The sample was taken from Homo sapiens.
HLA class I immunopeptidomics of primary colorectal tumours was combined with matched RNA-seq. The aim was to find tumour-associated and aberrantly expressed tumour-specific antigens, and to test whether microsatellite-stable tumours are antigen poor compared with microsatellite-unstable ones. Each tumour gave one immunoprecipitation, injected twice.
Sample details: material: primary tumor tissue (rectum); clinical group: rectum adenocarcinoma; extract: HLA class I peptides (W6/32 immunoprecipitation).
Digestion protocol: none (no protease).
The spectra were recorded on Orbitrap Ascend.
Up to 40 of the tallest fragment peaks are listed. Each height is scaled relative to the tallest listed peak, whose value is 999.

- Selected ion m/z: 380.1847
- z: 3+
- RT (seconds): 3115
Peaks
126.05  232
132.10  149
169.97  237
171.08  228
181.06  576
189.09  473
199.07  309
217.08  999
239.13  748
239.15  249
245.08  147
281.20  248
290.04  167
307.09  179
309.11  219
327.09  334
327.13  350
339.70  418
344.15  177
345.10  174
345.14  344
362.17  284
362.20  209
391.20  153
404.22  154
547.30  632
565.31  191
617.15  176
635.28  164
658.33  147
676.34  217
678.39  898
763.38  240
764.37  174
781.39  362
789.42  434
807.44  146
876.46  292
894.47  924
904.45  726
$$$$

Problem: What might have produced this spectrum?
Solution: DESEFRDKL - 99%

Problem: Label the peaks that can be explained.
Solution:
ion	m/z
a2+	217.08
y7+	894.47
y5+	678.39
FRDK internal	547.30
y6-H2O+	789.42
y5++	339.70
y7-H2O+	876.46
y6++	404.22
y1+	132.10
b2+	245.08
y6+	807.44

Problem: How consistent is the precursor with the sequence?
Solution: Computed m/z 380.1840, giving +1.8 ppm error.

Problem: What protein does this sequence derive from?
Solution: Integrin alpha-V (ITGAV, P06756), residues 574 to 582.

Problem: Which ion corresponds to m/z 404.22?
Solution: The ion observed at m/z 404.22 is y6++. It represents the last 6 residues (EFRDKL), charge 2+.

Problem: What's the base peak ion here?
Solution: You are looking at a2+ at m/z 217.08, which corresponds to the first 2 residues (DE), charge 1+, minus CO.